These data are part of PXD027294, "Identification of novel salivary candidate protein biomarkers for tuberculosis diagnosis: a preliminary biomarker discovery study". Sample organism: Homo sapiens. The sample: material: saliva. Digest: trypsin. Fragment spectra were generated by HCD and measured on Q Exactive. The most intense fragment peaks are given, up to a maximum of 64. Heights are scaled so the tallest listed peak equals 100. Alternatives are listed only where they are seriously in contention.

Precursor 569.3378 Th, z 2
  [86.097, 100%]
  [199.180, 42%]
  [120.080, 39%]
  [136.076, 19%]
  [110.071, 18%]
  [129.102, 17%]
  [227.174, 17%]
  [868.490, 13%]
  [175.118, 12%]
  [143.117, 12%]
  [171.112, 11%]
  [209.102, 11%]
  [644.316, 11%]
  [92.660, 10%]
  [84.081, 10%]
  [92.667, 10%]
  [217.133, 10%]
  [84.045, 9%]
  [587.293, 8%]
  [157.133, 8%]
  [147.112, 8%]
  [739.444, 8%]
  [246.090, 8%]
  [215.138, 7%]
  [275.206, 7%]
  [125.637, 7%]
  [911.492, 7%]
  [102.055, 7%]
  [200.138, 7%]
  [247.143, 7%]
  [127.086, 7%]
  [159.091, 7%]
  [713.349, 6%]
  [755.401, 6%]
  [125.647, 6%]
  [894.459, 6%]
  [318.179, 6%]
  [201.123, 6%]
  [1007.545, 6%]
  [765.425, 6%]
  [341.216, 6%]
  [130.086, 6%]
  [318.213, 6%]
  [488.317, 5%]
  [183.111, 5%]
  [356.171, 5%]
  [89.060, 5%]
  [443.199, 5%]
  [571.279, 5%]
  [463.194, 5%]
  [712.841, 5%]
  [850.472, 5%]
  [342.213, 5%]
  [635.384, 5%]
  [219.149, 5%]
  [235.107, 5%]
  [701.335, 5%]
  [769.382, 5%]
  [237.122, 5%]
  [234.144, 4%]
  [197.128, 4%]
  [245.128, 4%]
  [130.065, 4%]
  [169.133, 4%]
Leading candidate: ILEFFGLK[Carbamyl]K
ID confidence: moderate, 70%
Precursor neutral mass: 1136.661 Da
Interpreted peaks:
  [86.097, 100%] = immonium L/I
  [199.180, 42%] = a2
  [120.080, 39%] = immonium F
  [136.076, 19%] = ?
  [110.071, 18%] = ?
  [129.102, 17%] = y1-18
  [227.174, 17%] = b2
  [868.490, 13%] = ?
  [175.118, 12%] = ?
  [143.117, 12%] = ?
  [171.112, 11%] = ?
  [209.102, 11%] = ?
  [644.316, 11%] = ?
  [92.660, 10%] = ?
  [84.081, 10%] = immonium K-17
  [92.667, 10%] = ?
  [217.133, 10%] = ?
  [84.045, 9%] = immonium E-18
  [587.293, 8%] = ?
  [157.133, 8%] = ?
  [147.112, 8%] = y1
  [739.444, 8%] = ?
  [246.090, 8%] = ?
  [215.138, 7%] = ?
  [275.206, 7%] = ?
  [125.637, 7%] = ?
  [911.492, 7%] = y7
  [102.055, 7%] = immonium E
  [200.138, 7%] = ?
  [247.143, 7%] = ?
  [127.086, 7%] = ?
  [159.091, 7%] = ?
  [713.349, 6%] = ?
  [755.401, 6%] = ?
  [125.647, 6%] = ?
  [894.459, 6%] = y7-17
  [318.179, 6%] = internal FGL
  [201.123, 6%] = ?
  [1007.545, 6%] = y8-17
  [765.425, 6%] = y6-17
  [341.216, 6%] = ?
  [130.086, 6%] = y1-17
  [318.213, 6%] = y2
  [488.317, 5%] = y4
  [183.111, 5%] = ?
  [356.171, 5%] = ?
  [89.060, 5%] = ?
  [443.199, 5%] = ?
  [571.279, 5%] = ?
  [463.194, 5%] = ?
  [712.841, 5%] = ?
  [850.472, 5%] = ?
  [342.213, 5%] = internal GLK[Carbamyl]
  [635.384, 5%] = y5
  [219.149, 5%] = ?
  [235.107, 5%] = ?
  [701.335, 5%] = ?
  [769.382, 5%] = ?
  [237.122, 5%] = ?
  [234.144, 4%] = ?
  [197.128, 4%] = ?
  [245.128, 4%] = ?
  [130.065, 4%] = ?
  [169.133, 4%] = ?